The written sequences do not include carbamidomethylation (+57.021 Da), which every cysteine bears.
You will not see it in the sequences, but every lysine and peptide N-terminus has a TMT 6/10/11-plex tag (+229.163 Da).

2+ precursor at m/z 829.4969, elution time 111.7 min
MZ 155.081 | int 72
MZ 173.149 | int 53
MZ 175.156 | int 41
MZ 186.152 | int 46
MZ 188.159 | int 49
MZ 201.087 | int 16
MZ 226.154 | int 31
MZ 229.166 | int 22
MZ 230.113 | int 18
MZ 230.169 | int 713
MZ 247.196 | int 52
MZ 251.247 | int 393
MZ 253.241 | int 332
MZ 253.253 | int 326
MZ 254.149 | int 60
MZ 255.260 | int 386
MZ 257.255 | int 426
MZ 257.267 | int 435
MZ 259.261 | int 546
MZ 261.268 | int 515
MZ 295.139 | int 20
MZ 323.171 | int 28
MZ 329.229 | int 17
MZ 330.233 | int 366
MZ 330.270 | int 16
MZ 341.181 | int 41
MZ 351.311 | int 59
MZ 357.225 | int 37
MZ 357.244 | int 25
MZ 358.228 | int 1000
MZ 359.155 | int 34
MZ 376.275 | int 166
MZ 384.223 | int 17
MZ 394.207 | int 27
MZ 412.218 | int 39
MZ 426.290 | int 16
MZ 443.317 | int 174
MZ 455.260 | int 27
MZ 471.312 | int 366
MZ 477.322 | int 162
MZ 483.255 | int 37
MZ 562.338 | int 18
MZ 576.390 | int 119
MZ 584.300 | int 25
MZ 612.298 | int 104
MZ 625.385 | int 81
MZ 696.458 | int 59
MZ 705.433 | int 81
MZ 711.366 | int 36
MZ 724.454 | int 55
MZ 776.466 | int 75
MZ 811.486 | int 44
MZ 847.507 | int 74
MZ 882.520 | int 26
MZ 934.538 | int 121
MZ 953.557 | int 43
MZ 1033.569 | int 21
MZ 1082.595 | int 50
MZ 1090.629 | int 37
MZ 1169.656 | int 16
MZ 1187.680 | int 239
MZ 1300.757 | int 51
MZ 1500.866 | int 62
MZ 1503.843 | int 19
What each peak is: 230.11 (int. SAA) | 230.17 (tag ion) | 254.15 (int. PGV) | 330.23 (a1) | 341.18 (int. PGVS) | 358.23 (b1) | 359.16 (int. SAAE) | 376.28 (y1) | 412.22 (int. PGVSA) | 443.32 (a2) | 471.31 (b2) | 477.32 (y2) | 483.26 (int. PGVSAA) | 576.39 (y3) | 625.39 (b4) | 696.46 (a5) | 705.43 (y4) | 724.45 (b5) | 776.47 (y5) | 811.49 (b6) | 847.51 (y6) | 882.52 (b7) | 934.54 (y7) | 953.56 (b8) | 1082.60 (b9) | 1090.63 (y9) | 1187.68 (y10) | 1300.76 (y11)
Suggested sequence: QLPGVSAAEVTK (prob. 0.99)
Modifications: only the fixed ones
Formula: C68[13C]8H130N16[15N]2O22
Monoisotopic mass: 1656.9816 Da
Matched intensity: 50%
Taxon: Mytilus galloprovincialis
Neutral mass: 1656.979 Da
Order not fixed by the main ion series: none

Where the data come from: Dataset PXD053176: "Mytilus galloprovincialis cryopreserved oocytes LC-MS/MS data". Sample source (organism): Mytilus galloprovincialis. Sample conditions: material: oocytes; multiplexed conditions: seawater control, DMSO 1.5 M, ethylene glycol 1.5 M, each cryoprotectant with flash freezing or monitored slow freezing; fraction: 5. The proteins underwent trypsin digestion. The mass spectrometer was LTQ Orbitrap Elite.